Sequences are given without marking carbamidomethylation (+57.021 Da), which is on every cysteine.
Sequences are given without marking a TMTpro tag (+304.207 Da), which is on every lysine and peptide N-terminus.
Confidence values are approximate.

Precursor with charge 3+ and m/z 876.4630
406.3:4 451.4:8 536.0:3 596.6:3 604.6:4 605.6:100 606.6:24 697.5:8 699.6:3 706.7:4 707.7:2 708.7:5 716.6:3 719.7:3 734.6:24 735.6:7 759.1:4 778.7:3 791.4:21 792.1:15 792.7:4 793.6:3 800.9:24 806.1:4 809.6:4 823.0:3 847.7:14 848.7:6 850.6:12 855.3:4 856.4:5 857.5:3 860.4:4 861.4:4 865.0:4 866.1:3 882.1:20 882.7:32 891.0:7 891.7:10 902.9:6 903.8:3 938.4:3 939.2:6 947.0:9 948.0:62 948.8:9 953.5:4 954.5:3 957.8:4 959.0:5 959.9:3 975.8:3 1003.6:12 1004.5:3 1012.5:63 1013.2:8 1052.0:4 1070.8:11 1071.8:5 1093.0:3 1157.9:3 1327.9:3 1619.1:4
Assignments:
* 451.4 = y1 +K
* 605.6 = y3 +PG
* 734.6 = y4 +E
* 847.7 = y5 +L
* 596.6 = b2 +YQ
* 697.5 = b3 +T
* 1070.8 = b6 +PYL
* 1157.9 = b7 +S
* 708.7 = b9++ +EE
* 759.1 = b10++ +T
* 809.6 = b11++ +T
* 891.0 = b12++ +Y
* 948.0 = b13++ +L
* 1012.5 = b14++ +E
* 716.6 = y4-H2O
* 699.6 = b9-H2O++
* 800.9 = b11-H2O++
* 882.1 = b12-H2O++
* 606.6 = y3 13C
* 735.6 = y4 13C
* 848.7 = y5 13C
Shortlist:
- YQTPYLSEETTYLEPGK [0.99]
Molecular formula: C108[13C]14H185N21[15N]4O38
Calculated mass: 2626.3663 Da
Share of listed intensity explained: 62%
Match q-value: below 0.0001

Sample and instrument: Source species: Homo sapiens. Recorded for this sample: strain: Ramos; material: cells. Digestion: trypsin. The method of fragmentation was CID. Fragment m/z values are accurate only to about 0.5.